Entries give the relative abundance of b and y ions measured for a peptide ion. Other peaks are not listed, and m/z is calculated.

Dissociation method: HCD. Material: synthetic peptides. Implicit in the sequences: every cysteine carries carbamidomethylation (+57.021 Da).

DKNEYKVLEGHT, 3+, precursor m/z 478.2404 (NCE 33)
120.066=60 (y1+); 244.129=28 (b2+); 257.124=25 (y2+); 278.640=3 (y5++); 314.146=32 (y3+);
328.174=6 (y6++); 358.172=11 (b3+); 389.690=5 (b6++); 392.222=10 (y7++); 439.224=25 (b7++);
443.188=54 (y4+); 473.753=17 (y8++); 487.215=27 (b4+); 495.766=5 (b8++); 556.273=100 (y5+);
588.798=6 (b10++); 595.296=39 (y10++); 650.278=25 (b5+); 655.341=59 (y6+); 659.344=14 (y11++);
778.373=20 (b6+); 783.436=12 (y7+); 877.441=6 (b7+); 946.499=6 (y8+)

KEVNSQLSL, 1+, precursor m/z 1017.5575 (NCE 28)
357.213=9 (b3+); 471.256=13 (b4+); 558.288=16 (b5+); 661.352=5 (y6+); 686.347=40 (b6+);
760.420=6 (y7+); 799.431=100 (b7+); 886.463=44 (b8+)

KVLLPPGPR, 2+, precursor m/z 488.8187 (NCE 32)
175.119=2 (y1+); 228.171=7 (b2+); 262.153=7 (y5++); 272.172=1 (y2+); 318.695=1 (y6++);
329.193=1 (y3+); 341.255=7 (b3+); 426.246=7 (y4+); 454.339=11 (b4+); 523.299=100 (y5+);
551.392=1 (b5+); 636.383=25 (y6+); 749.467=74 (y7+); 848.535=27 (y8+)

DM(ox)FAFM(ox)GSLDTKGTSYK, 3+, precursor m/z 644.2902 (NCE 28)
147.113=9 (y1+); 263.070=63 (b2+); 310.176=5 (y2+); 392.714=6 (y7++); 397.208=3 (y3+);
410.138=23 (b3+); 481.175=6 (b4+); 506.769=2 (y9++); 550.285=2 (y10++); 555.277=13 (y5+);
578.796=16 (y11++); 628.244=2 (b5+); 652.314=32 (y12++); 683.372=3 (y6+); 725.848=62 (y13++);
761.366=62 (y14++); 784.420=12 (y7+); 834.901=100 (y15++); 899.447=16 (y8+); 1012.531=7 (y9+);
1099.563=5 (y10+); 1156.584=16 (y11+)

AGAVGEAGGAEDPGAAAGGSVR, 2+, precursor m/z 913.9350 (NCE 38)
129.066=5 (b2+); 175.119=7 (y1+); 200.103=18 (b3+); 274.187=1 (y2+); 299.171=2 (b4+);
356.193=2 (b5+); 361.219=1 (y3+); 418.241=2 (y4+); 475.262=6 (y5+); 479.241=1 (y11++);
485.235=2 (b6+); 546.299=6 (y6+); 556.273=1 (b7+); 613.294=1 (b8+); 617.337=5 (y7+);
670.315=1 (b9+); 688.374=2 (y8+); 745.395=3 (y9+); 842.448=100 (y10+); 957.475=5 (y11+);
1086.517=3 (y12+); 1157.555=2 (y13+); 1214.576=4 (y14+); 1271.597=9 (y15+); 1342.635=7 (y16+);
1471.677=1 (y17+); 1528.699=4 (y18+)

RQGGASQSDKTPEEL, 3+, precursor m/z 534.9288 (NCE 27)
132.102=59 (y1+); 200.109=3 (b4++); 261.145=15 (y2+); 279.143=15 (b6++); 343.172=5 (b7++);
386.688=7 (b8++); 399.210=9 (b4+); 470.247=56 (b5+); 487.240=25 (y4+); 508.249=3 (b10++);
557.279=30 (b6+); 558.773=38 (b11++); 588.288=6 (y5+); 607.300=3 (b12++); 671.821=100 (b13++);
685.338=25 (b7+); 716.383=9 (y6+); 736.342=79 (b14++); 772.370=7 (b8+); 831.409=16 (y7+);
887.397=14 (b9+); 918.441=42 (y8+); 1015.492=5 (b10+); 1116.539=6 (b11+)

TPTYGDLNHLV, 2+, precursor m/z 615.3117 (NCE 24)
199.108=34 (b2+); 231.170=10 (y2+); 300.155=9 (b3+); 368.229=8 (y3+); 463.219=11 (b4+);
482.272=10 (y4+); 500.230=95 (b9++); 516.261=15 (y9++); 556.772=100 (b10++); 564.788=69 (y10++);
595.356=8 (y5+); 635.267=4 (b6+); 710.383=5 (y6+); 767.405=62 (y7+); 862.394=12 (b8+);
930.468=34 (y8+); 999.453=14 (b9+); 1031.516=42 (y9+)

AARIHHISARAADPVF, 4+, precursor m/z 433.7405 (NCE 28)
166.086=47 (y1+); 265.155=1 (y2+); 275.166=1 (b5++); 299.183=1 (b3+); 343.696=16 (b6++);
371.884=1 (b10+++); 400.238=7 (b7++); 412.267=1 (b4+); 419.243=1 (b12+++); 443.754=1 (b8++);
457.585=100 (b13+++); 467.243=1 (y9++); 489.936=34 (b14+++); 522.959=1 (b15+++); 549.326=11 (b5+);
557.323=1 (b10++); 592.842=1 (b11++); 628.360=2 (b12++); 685.874=73 (b13++); 686.385=54 (b6+);
734.400=23 (b14++)

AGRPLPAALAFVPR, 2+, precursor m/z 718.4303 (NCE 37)
129.066=4 (b2+); 175.119=24 (y1+); 272.172=25 (y2+); 285.167=71 (b3+); 367.719=11 (b8++);
371.240=4 (y3+); 424.261=24 (b9++); 459.780=12 (b10++); 471.282=10 (y9++); 495.304=2 (b5+);
518.309=3 (y4+); 589.346=9 (y5+); 663.394=2 (b7+); 702.430=11 (y6+); 734.431=20 (b8+);
773.467=13 (y7+); 844.504=10 (y8+); 847.515=8 (b9+); 918.552=27 (b10+); 941.557=81 (y9+);
1054.641=6 (y10+); 1065.620=20 (b11+); 1151.693=100 (y11+); 1164.689=14 (b12+)

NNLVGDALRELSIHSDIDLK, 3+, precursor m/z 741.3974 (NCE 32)
147.113=15 (y1+); 229.093=96 (b2+); 260.197=59 (y2+); 342.177=69 (b3+); 375.224=8 (y3+);
414.217=7 (y7++); 441.246=6 (b4+); 470.759=1 (y8++); 488.308=11 (y4+); 514.275=2 (y9++);
541.783=2 (b10++); 570.817=2 (y10++); 598.325=1 (b11++); 603.335=4 (y5+); 613.294=1 (b6+);
641.841=1 (b12++); 690.367=17 (y6+); 713.388=3 (y12++); 766.913=2 (b14++); 769.930=3 (y13++);
797.415=1 (b8+); 805.449=20 (y14++); 810.429=3 (b15++); 827.426=18 (y7+); 862.963=10 (y15++);
867.942=23 (b16++); 891.473=100 (y16++); 924.484=4 (b17++); 941.007=93 (y17++); 953.516=1 (b9+);
981.998=21 (b18++); 997.549=36 (y18++); 1027.542=6 (y9+); 1038.540=2 (b19++); 1054.571=8 (y19++);
1082.559=3 (b10+); 1195.643=2 (b11+); 1395.759=5 (b13+)